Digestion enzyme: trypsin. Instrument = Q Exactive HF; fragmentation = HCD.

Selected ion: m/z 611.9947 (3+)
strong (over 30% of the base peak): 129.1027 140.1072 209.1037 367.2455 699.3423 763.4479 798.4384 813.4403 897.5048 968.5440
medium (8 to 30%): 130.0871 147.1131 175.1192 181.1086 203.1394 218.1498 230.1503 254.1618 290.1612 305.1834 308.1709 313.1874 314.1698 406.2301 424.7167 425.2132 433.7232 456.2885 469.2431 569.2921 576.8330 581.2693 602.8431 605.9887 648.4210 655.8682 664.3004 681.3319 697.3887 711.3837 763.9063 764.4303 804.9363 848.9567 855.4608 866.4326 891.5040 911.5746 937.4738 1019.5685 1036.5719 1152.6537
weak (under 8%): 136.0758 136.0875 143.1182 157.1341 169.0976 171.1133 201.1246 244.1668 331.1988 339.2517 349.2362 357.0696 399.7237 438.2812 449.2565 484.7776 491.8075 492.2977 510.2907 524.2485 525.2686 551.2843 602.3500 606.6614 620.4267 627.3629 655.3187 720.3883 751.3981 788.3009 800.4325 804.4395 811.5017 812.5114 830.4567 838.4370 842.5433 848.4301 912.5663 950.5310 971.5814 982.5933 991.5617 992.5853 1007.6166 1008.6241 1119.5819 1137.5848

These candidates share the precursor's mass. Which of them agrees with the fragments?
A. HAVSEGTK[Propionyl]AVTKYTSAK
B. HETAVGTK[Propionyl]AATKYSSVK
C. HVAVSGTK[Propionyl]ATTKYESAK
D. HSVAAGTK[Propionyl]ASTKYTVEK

HAVSEGTK[Propionyl]AVTKYTSAK, candidate A. Looking at matched b and y ions, we get 29 for A, 3 for B, 7 for C and 3 for D.

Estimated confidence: 0.90
Peak annotations: 147.1131 y1; 218.1498 y2; 305.1834 y3; 406.2301 y4; 569.2921 y5; 697.3887 y6; 798.4384 y7; 399.7237 y7++; 897.5048 y8; 449.2565 y8++; 968.5440 y9; 484.7776 y9++; 1152.6537 y10; 576.8330 y10++; 627.3629 y11++; 655.8682 y12++; 720.3883 y13++; 763.9063 y14++; 813.4403 y15++; 848.9567 y16++; 209.1037 b2; 308.1709 b3; 524.2485 b5; 581.2693 b6; 866.4326 b8; 433.7232 b8++; 937.4738 b9; 469.2431 b9++; 1137.5848 b11; 129.1027 y1-H2O; 130.0871 y1-NH3; 201.1246 y2-NH3; 551.2843 y5-H2O; 950.5310 y9-H2O; 711.3837 y13-H2O++; 804.4395 y15-H2O++; 804.9363 y15-NH3++; 290.1612 b3-H2O; 664.3004 b7-H2O; 848.4301 b8-H2O; 424.7167 b8-H2O++; 425.2132 b8-NH3++; 1119.5819 b11-H2O; 181.1086 a2; 838.4370 a8; 605.9887 parent-H2O+++; 143.1182 internal AV-CO; 171.1133 internal AV; 230.1503 internal TK; 136.0758 imm Y